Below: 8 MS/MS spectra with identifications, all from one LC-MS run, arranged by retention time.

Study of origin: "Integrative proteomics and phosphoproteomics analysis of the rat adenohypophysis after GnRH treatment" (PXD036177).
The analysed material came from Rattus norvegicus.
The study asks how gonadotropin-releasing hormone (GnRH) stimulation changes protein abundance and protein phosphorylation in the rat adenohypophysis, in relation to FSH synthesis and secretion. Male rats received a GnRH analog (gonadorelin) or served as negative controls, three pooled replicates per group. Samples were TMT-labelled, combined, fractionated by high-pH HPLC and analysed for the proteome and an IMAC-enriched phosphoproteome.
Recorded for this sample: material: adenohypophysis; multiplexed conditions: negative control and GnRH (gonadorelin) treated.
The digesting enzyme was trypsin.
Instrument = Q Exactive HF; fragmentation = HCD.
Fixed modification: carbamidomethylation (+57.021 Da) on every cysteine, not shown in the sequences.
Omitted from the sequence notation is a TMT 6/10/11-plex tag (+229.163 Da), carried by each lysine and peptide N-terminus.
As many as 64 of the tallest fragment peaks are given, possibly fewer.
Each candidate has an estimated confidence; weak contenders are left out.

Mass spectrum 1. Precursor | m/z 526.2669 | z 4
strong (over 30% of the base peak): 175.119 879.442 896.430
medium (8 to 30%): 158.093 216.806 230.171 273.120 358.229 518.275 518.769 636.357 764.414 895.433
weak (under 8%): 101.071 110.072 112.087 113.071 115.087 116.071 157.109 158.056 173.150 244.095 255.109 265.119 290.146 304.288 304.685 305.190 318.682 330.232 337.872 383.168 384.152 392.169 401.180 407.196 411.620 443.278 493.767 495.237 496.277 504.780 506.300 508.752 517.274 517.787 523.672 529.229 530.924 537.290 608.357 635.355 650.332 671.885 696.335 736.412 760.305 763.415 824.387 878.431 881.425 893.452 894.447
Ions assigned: y1 +R (175.119) | y3 +CG (392.169) | y4 +H (529.229) | y4^2 (265.119) | y6 +CA (760.305) | b5^2 (506.300) | b5^3 (337.872) | b7^2 +PY (636.357) | b8^2 +A (671.885) | y1-18 (157.109) | y1-17 (158.093) | imm. H (110.072) | imm. R-17 (112.087) | tag ion (230.171)
Top candidate: HTGEKPYACAHCGR (high, 90%)
Matched intensity: 36%; Backbone bonds with an ion: 6 of 13; Residues whose order the peaks leave open: H1-K5, P6-Y7, C9-A10, C12-G13

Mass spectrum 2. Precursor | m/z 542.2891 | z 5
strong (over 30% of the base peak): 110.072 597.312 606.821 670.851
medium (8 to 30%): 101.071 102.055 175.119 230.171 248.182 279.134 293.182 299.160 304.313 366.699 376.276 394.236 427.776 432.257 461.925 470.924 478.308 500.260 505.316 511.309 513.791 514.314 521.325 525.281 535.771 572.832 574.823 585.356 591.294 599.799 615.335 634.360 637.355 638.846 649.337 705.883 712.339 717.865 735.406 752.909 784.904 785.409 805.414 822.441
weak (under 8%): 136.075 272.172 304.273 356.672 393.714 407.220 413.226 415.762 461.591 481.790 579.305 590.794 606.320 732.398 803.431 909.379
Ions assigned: y1 +R (175.119) | y2 +P (272.172) | y6^2 (407.220) | y8^2 +QE (535.771) | y9^2 +Q (599.799) | y10^2 +V (649.337) | y11^2 +H (717.865) | b3^2 +DKQ (415.762) | b5^2 +WQ (572.832) | b6^2 +E (637.355) | b7^2 +H (705.883) | b7^3 (470.924) | y9-18^2 (590.794) | y9-17^2 (591.294) | imm. Q (101.071) | imm. E (102.055) | imm. H (110.072) | tag ion (230.171)
Top candidate: DKQWQEHVQQEEQQRPR (very high, 99%)
Matched intensity: 27%; Backbone bonds with an ion: 9 of 16; Residues whose order the peaks leave open: D1-Q3, W4-Q5, Q10-E11, E12-R15
Looks chimeric with: M[+15.9949]KEYGEQIDPSTHR [z=4] - y3 (413.226) | y4 (500.260) | y5 (597.312) | y6 (712.339)

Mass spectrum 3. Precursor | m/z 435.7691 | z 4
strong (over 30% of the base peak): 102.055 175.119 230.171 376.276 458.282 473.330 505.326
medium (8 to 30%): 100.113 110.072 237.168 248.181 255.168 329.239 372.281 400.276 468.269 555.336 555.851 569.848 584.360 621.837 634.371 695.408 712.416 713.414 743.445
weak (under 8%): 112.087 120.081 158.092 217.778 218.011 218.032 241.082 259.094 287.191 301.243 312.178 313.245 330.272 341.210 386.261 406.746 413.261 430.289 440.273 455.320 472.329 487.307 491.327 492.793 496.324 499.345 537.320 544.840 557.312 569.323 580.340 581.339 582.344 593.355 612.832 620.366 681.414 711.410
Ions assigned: y1 +K (376.276) | y2 +P (473.330) | y2^2 (237.168) | y5^2 +KEE (544.840) | b1 +V (329.239) | b2 +E (458.282) | b3 +P (555.336) | b5^2 +PK (505.326) | b6^2 +E (569.848) | b7^2 +E (634.371) | y2-18 (455.320) | y3-18 (584.360) | b2-18 (440.273) | b3-18 (537.320) | b5-18^2 (496.324) | a1 (301.243) | a2 (430.289) | internal-EE-18 (241.082) | internal-EE (259.094) | internal-KE (487.307) | internal-EPPK (681.414) | imm. E (102.055) | tag ion (230.171)
Top candidate: VEPPKEEPK (very high, 99%)
Matched intensity: 61%; Backbone bonds with an ion: 8 of 8; Residues whose order the peaks leave open: none

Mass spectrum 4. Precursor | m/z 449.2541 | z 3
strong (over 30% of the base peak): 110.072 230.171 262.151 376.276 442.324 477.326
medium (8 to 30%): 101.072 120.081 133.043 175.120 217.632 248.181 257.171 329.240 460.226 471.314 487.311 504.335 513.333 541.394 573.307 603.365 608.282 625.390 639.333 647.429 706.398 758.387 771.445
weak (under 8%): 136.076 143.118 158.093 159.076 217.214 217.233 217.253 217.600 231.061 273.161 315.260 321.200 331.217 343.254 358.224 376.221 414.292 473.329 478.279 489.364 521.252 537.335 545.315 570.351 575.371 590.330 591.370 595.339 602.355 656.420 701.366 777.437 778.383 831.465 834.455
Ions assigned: y1 +R (175.120) | y4 +SCV (521.252) | y5 +S (608.282) | y7 +GL (778.383) | b1 +I (343.254) | b2 +A (414.292) | b3 +G (471.314) | b5 +PG (625.390) | y1-17 (158.093) | a1 (315.260) | imm. C(cam) (133.043) | tag ion (230.171)
Top candidate: IAGPGLSSCVR (high, 90%)
Matched intensity: 19%; Backbone bonds with an ion: 8 of 10; Residues whose order the peaks leave open: S8-V10

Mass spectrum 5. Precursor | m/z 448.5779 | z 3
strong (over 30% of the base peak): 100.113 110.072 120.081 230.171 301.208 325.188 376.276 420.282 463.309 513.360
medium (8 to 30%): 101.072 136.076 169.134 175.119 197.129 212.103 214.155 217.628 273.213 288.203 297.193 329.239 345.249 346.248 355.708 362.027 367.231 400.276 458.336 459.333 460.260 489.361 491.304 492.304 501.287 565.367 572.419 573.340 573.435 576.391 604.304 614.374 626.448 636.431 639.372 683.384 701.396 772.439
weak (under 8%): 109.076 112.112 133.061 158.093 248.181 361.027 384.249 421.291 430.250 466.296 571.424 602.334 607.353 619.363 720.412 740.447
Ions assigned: y1 +R (175.119) | y2 +I (288.203) | y5 +SND (604.304) | b1 +V (329.239) | b2 +Y (492.304) | b3 +F (639.372) | y1-17 (158.093) | imm. F (120.081) | imm. Y (136.076) | tag ion (230.171)
Top candidate: VYFTSNDIR (high, 90%)
Matched intensity: 18%; Backbone bonds with an ion: 6 of 8; Residues whose order the peaks leave open: S5-D7

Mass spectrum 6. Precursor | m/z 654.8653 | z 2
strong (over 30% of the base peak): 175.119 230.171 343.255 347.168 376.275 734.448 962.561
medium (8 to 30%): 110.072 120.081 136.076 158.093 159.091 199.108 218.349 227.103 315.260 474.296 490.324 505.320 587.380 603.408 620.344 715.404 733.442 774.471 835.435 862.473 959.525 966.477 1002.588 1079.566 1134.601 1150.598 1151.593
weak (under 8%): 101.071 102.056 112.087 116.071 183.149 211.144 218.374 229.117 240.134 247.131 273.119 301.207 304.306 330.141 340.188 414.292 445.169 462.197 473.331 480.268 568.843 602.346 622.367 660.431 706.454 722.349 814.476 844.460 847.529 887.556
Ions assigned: y1 +R (175.119) | y3 +GD (347.168) | y4 +D (462.197) | y6 +FI (722.349) | y7 +L (835.435) | y8 +M (966.477) | b1 +I (343.255) | b2 +M (474.296) | b3 +L (587.380) | b4 +F (734.448) | b5 +I (847.529) | b6 +D (962.561) | b8 +GD (1134.601) | y1-17 (158.093) | y2-17 (273.119) | y3-17 (330.141) | y4-17 (445.169) | a1 (315.260) | a4 (706.454) | internal-ID (229.117) | imm. R-17 (112.087) | imm. F (120.081) | tag ion (230.171)
Top candidate: IMLFIDGDR (very high, 99%)
Matched intensity: 55%; Backbone bonds with an ion: 7 of 8; Residues whose order the peaks leave open: G7-D8

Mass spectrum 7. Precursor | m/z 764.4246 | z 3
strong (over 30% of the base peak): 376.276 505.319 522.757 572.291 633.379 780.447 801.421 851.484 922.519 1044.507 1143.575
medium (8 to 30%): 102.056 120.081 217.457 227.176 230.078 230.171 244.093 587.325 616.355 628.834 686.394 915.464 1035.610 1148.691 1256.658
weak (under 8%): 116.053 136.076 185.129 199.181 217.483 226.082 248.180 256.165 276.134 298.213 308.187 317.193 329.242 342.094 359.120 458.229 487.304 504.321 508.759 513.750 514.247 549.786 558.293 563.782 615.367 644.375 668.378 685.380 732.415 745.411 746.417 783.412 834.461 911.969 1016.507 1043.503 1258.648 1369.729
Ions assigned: y1 +K (376.276) | y2 +E (505.319) | y3 +Q (633.379) | y3^2 (317.193) | y4 +F (780.447) | y5 +A (851.484) | y6 +A (922.519) | y7 +L (1035.610) | y8 +L (1148.691) | b1 +V (329.242) | b3 +EE (587.325) | b4 +V (686.394) | b5 +D (801.421) | b6 +N (915.464) | b7 +E (1044.507) | b8 +V (1143.575) | b9 +L (1256.658) | y2-18 (487.304) | y3-18 (615.367) | y3-17 (616.355) | y3-18^2 (308.187) | y5-17 (834.461) | b4-18 (668.378) | b5-18 (783.412) | a7 (1016.507) | internal-LA (185.129) | internal-LL-28 (199.181) | internal-NE-18 (226.082) | internal-LL (227.176) | internal-DN (230.078) | internal-NE (244.093) | internal-LAA (256.165) | internal-FQ (276.134) | internal-LLA (298.213) | internal-DNE (359.120) | imm. E (102.056) | imm. F (120.081) | tag ion (230.171)
Top candidate: VEEVDNEVLLAAFQEK (very high, 99%)
Matched intensity: 75%; Backbone bonds with an ion: 14 of 15; Residues whose order the peaks leave open: none

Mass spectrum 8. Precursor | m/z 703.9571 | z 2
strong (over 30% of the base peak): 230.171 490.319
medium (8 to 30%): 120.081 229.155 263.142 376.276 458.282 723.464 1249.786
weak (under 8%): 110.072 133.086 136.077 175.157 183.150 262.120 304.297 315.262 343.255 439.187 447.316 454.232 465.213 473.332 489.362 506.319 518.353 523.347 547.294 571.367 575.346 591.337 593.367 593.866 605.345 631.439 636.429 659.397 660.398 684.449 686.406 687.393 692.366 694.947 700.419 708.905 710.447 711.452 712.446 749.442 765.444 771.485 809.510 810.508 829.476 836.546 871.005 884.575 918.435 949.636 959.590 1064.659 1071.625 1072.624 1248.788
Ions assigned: y1 +K (376.276) | y2 +F (523.347) | y3 +I (636.429) | y4 +S (723.464) | y5 +L (836.546) | y6 +I (949.636) | y7 +D (1064.659) | b1 +L (343.255) | b2 +D (458.282) | b3 +I (571.367) | b4 +L (684.449) | b5 +S (771.485) | b6 +I (884.575) | y2-17 (506.319) | a1 (315.262) | precursor-18^2 (694.947) | imm. F (120.081) | tag ion (230.171)
Top candidate: LDILSIFK (very high, 99%)
Matched intensity: 39%; Backbone bonds with an ion: 7 of 7; Residues whose order the peaks leave open: none